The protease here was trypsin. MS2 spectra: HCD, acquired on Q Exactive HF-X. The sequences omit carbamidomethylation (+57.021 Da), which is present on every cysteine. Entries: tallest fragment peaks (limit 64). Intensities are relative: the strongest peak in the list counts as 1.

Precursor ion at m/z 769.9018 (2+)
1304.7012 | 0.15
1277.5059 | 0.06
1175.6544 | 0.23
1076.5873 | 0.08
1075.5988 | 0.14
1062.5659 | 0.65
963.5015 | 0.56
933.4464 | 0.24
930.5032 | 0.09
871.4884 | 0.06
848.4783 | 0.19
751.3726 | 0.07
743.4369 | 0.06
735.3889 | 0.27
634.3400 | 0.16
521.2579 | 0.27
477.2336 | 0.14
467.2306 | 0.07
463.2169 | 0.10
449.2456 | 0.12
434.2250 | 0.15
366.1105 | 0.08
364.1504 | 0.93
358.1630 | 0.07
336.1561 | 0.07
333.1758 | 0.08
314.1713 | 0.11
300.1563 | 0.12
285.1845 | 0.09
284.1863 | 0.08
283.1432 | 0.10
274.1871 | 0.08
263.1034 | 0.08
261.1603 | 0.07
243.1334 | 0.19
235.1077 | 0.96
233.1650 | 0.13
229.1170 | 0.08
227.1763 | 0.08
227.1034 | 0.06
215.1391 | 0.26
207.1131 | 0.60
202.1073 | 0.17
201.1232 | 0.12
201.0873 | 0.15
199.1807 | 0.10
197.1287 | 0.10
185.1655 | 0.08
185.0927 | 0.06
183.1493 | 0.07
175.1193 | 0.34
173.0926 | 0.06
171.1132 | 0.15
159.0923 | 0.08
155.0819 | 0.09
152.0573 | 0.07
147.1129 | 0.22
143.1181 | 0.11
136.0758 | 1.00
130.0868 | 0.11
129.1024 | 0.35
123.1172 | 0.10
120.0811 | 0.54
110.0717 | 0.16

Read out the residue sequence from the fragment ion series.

Neutral precursor mass: 1537.789 Da, from m/z 769.9018 at charge 2+.

With water plus a proton (19.018) as the starting point, the y ladder from the C-terminus reads:
y1 147.1129: +128.0951 = K
y? 333.1758: +186.0629 = a mass that would fit W, or A + D, or E + G
y? 434.2250: +101.0492 = T
y? 521.2579: +87.0329 = S
y? 634.3400: +113.0821 = L/I
y? 735.3889: +101.0489 = T
y? 848.4783: +113.0894 = L/I
y? 963.5015: +115.0232 = D
y? 1062.5659: +99.0644 = V
y? 1175.6544: +113.0885 = L/I
y? 1304.7012: +129.0468 = E
Step from the final y ion to the whole peptide (MH+): 234.10 = a mass that would fit A + Y, or F + S, or H + P

b ions: N-terminus first, starting mass one proton (1.007):
b2 235.1077: +234.1004 = a mass that would fit A + Y, or F + S, or H + P
b3 364.1504: +129.0427 = E
b4 477.2336: +113.0832 = L/I

So far the sequence reads (234.1004 Da)ELVDLTLST(186.0629 Da)K, with masses in place of the unread parts. Mass does not tell L from I, so L stands for either.

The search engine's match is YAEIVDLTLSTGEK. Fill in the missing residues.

YA weighs 234.100, for the gap of 234.1004.
GE weighs 186.064, for the gap of 186.0629.
The whole peptide comes to 1537.788 Da, against 1537.789 measured.

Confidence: 99%
Ion assignments: y1 (147.11), y3 (333.18), y4 (434.23), y5 (521.26), y6 (634.34), y7 (735.39), y8 (848.48), y9 (963.50), y10 (1062.57), y11 (1175.65), y12 (1304.70), b2 (235.11), b3 (364.15), b4 (477.23), y1-18 (129.10), y1-17 (130.09), a2 (207.11), a3 (336.16), int. AE-28 (173.09), int. LT-18 (197.13), int. AE (201.09), int. LS (201.12), int. LT (215.14), int. DL (229.12), int. EI (243.13), int. AEI (314.17), immonium Y (136.08)